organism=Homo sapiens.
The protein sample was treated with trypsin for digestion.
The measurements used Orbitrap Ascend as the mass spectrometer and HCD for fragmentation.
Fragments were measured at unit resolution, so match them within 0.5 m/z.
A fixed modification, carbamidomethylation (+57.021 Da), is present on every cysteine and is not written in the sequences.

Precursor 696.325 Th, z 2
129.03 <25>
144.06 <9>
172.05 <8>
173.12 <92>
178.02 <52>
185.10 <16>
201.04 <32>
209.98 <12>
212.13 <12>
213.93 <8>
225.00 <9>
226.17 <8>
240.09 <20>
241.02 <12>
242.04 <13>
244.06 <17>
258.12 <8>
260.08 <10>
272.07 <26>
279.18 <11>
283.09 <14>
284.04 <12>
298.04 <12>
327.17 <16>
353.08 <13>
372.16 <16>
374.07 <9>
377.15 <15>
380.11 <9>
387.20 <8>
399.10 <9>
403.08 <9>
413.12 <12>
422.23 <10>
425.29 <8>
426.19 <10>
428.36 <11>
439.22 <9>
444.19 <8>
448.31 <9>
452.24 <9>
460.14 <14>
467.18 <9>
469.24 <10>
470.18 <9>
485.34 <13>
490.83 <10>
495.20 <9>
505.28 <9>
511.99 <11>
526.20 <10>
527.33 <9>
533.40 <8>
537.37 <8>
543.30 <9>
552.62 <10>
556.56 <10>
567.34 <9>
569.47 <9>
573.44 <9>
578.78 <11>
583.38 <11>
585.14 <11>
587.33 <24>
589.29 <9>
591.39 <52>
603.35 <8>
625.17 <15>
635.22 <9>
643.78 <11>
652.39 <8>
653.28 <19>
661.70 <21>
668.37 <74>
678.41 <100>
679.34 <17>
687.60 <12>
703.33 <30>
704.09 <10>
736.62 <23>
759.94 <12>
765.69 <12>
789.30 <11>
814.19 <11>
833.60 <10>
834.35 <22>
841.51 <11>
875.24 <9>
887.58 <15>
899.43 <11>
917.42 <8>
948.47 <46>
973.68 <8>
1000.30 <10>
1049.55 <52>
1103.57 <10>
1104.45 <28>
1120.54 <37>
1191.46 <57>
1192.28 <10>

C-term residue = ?
Arginine, symbol R.

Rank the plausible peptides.
TVAATNMNETSSR[+10.0083]
Chance of being right: 0.99

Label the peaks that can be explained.
a2 at 173.12, y1 at 185.10, b2 at 201.04, a3 at 244.06, y2 or b3 at 272.07, b5-H2O at 426.19, b5 at 444.19, y4 at 460.14, y5 at 589.29, parent-H2O++ at 687.60, y6 at 703.33, y7 at 834.35, y8 at 948.47, y9 at 1049.55, y10 at 1120.54, y11 at 1191.46, y11 13C at 1192.28